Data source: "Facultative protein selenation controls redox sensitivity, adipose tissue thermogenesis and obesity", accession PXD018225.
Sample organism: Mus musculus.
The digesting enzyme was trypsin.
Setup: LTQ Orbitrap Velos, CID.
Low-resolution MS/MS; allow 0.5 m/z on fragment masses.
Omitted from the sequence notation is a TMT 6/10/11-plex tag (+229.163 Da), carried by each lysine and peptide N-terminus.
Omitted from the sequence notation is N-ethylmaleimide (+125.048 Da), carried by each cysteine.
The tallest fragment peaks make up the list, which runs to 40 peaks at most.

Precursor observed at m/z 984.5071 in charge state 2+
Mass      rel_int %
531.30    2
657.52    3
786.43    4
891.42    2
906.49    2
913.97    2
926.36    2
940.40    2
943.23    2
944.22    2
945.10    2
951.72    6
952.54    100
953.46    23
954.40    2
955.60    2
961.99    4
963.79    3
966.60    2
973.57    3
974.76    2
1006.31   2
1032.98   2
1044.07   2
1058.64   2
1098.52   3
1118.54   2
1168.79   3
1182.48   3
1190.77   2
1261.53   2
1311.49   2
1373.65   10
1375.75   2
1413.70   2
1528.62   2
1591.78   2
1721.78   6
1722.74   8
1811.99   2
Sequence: M[Oxidation]AFPCFDEPALK
Assignment confidence: 90%
Elemental formula: C85[13C]8H140N16[15N]2O24S2; Calculated monoisotopic mass: 1966.9938 Da; Share of listed intensity explained: 10%; Bond coverage: 3 of 11; Observed mass: 1967.000 Da
Fragment annotation: 657.52 is y4 | 786.43 is y5 | 1373.65 is y9 | 1182.48 is b7 | 1311.49 is b8